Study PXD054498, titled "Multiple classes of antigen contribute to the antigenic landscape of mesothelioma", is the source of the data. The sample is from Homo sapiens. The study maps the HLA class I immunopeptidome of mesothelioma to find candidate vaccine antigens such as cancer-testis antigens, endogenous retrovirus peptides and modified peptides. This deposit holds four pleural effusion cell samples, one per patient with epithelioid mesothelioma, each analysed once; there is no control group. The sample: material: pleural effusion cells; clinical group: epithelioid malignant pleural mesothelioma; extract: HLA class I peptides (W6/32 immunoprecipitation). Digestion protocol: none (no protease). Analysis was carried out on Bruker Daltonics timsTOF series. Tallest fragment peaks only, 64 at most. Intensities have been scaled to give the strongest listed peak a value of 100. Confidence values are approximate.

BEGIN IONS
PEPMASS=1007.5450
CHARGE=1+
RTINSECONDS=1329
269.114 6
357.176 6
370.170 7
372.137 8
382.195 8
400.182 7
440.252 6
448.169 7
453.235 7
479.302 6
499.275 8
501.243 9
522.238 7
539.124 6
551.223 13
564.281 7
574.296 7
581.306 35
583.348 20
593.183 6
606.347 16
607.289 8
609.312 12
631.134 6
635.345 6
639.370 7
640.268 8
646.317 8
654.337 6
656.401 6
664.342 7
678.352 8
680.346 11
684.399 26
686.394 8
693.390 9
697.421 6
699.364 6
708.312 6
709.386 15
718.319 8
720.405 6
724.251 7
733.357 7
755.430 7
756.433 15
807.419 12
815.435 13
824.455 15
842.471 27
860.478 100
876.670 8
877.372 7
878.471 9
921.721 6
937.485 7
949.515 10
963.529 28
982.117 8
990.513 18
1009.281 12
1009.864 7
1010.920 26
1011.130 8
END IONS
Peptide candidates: {"AIIERTASF": "likely", "ERLLATASF": "unlikely"}
The evidence is split between these peptides.
Precursor neutral mass: 1006.538 Da
Marked peaks for the leading candidate:
- y5, 581.306
- b5, 583.348
- b6 +T, 684.399
- b7 +A, 755.430
- b8 +S, 842.471
- y5-NH3, 564.281
- b8-H2O, 824.455
- a6, 656.401
- prec-NH3, 990.513